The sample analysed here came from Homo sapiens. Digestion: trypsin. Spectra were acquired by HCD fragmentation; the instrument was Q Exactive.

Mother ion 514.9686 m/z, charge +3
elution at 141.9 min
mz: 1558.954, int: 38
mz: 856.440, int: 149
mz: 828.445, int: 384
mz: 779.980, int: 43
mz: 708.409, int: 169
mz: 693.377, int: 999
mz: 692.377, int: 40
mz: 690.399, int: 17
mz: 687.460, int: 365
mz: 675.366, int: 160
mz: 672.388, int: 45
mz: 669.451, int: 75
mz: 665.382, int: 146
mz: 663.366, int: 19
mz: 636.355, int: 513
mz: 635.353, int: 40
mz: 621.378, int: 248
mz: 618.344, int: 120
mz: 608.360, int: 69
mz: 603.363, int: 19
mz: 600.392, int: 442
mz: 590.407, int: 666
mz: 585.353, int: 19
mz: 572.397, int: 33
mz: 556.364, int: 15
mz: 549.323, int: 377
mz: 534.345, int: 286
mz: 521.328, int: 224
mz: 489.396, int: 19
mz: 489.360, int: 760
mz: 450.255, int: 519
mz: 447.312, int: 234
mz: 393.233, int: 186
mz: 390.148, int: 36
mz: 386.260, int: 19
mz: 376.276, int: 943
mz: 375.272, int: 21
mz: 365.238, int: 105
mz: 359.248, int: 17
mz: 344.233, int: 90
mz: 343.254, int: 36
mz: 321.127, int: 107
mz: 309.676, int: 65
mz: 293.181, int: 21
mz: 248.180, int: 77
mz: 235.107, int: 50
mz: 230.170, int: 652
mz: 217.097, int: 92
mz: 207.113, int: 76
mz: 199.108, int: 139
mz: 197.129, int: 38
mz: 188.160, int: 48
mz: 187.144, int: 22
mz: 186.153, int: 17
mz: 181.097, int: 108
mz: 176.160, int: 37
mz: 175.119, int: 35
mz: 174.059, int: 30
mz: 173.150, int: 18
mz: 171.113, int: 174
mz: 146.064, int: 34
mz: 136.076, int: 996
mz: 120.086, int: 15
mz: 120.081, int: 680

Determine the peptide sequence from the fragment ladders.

Neutral mass 1541.884 Da (precursor m/z 514.9686, 3+).

The y ions, taken from the C-terminus, build up from water plus a proton (19.018):
y1 376.276: +357.258 = K(+229.16)
y2 489.360: +113.084 = L/I
y3 590.407: +101.047 = T
y4 687.460: +97.053 = P
Step from the final y ion to the whole peptide (MH+): 855.43 = a gap of unknown composition

Reading from the N-terminal end, the b series starts at a proton (1.007):
b1 393.233: +392.226 = Y with the terminal +229.16
b2 450.255: +57.022 = G
b3 549.323: +99.068 = V
b4 636.355: +87.032 = S
b5 693.377: +57.022 = G
b6 856.440: +163.063 = Y

We match the spectrum to (+229.16)-YGVSGYPTLK(+229.16), calculated mass 1541.886 Da. The steps do not tell L from I, so the letters chosen there are not shown by the ladders.

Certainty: confident
Annotated peaks:
m/z 693.377: b5+
m/z 136.076: immonium Y
m/z 376.276: y1+
m/z 489.360: y2+
m/z 590.407: y3+
m/z 230.170: tag ion
m/z 450.255: b2+
m/z 636.355: b4+
m/z 828.445: a6+
m/z 549.323: b3+
m/z 687.460: y4+
m/z 521.328: a3+
m/z 393.233: b1+
m/z 171.113: int. PT-CO
m/z 675.366: b5-H2O+
m/z 856.440: b6+
m/z 665.382: a5+
m/z 199.108: int. PT
m/z 618.344: b4-H2O+
m/z 181.097: int. PT-H2O
m/z 365.238: a1+
m/z 344.233: y4++
m/z 669.451: y4-H2O+
m/z 608.360: a4+
m/z 572.397: y3-H2O+
m/z 359.248: y1-NH3+